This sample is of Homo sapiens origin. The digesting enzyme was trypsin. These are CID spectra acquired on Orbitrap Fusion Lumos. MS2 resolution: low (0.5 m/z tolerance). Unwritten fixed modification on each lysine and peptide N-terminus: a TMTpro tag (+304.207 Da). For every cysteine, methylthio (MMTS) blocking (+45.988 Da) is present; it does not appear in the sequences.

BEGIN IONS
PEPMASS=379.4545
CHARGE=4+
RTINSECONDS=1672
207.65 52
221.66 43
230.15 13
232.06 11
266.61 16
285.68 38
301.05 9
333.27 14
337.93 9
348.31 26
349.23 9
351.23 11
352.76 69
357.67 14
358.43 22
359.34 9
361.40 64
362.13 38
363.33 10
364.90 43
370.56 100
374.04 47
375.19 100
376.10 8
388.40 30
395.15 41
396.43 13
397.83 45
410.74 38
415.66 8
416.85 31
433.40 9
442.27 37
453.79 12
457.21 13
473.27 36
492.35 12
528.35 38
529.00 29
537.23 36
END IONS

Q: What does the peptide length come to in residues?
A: Residue count: 9.

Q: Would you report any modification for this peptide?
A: No modification to report.

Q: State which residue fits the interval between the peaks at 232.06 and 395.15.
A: Gap 163.09: tyrosine (Y), residue mass 163.06.

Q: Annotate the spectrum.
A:
y2 +GR	232.06
y3 +Y	395.15
y4^2 +H	266.61
y5^2 +Y	348.31
y6^2 +H	416.85
y7^2 +I	473.27
y8^2 +Q	537.23
b1 +H	442.27
b1^2	221.66
b2^2 +Q	285.68
b4^2 +IH	410.74
b5^2 +Y	492.35
parent-H2O^4	375.19

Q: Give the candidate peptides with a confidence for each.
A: HQIHYHYGR
Confidence: 99%

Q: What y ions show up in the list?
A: y2, y3, y4, y5, y6, y7 and y8.